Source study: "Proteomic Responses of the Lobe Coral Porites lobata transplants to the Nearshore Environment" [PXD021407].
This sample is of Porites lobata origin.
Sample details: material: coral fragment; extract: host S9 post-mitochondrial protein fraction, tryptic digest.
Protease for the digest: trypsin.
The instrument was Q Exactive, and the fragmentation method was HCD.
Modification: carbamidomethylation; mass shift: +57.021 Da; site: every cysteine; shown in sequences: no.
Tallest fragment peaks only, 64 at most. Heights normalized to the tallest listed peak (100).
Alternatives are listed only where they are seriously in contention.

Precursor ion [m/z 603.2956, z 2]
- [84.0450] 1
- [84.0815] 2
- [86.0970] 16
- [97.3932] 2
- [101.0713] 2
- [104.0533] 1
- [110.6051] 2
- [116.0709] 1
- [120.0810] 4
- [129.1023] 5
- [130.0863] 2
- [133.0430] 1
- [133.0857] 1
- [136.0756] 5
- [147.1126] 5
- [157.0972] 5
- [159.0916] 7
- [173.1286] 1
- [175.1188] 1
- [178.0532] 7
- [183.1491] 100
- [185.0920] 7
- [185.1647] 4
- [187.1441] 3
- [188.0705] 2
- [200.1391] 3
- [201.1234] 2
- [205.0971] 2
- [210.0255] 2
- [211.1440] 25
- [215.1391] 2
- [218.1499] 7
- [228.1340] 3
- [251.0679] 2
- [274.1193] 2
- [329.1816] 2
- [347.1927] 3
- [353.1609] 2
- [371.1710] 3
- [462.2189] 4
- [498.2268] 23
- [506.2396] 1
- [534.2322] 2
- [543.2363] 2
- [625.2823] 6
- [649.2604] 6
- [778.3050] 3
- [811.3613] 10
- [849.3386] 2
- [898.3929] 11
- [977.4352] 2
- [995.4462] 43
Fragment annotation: 84.0450 is Imm-E-H2O, 84.0815 is Imm-K-NH3, 86.0970 is Imm-L/I, 129.1023 is y1-H2O, 130.0863 is y1-NH3, 136.0756 is Imm-Y, 147.1126 is y1, 157.0972 is PS-CO internal, 159.0916 is Imm-W, 183.1491 is a2, 185.0920 is PS internal, 200.1391 is y2-H2O, 201.1234 is y2-NH3, 211.1440 is b2, 218.1499 is y2, 274.1193 is SW internal, 329.1816 is y3-H2O, 347.1927 is y3, 353.1609 is PSW-H2O internal, 371.1710 is PSW internal, 462.2189 is y4, 498.2268 is y8++, 534.2322 is PSWY internal, 625.2823 is y5, 649.2604 is PSWYD internal, 778.3050 is PSWYDE internal, 811.3613 is y6, 898.3929 is y7, 977.4352 is y8-H2O, 995.4462 is y8
Suggested sequence: PIPSWYDEAK, probability 0.95
Precursor mass error: +0.2 ppm
Share of listed intensity explained: 86%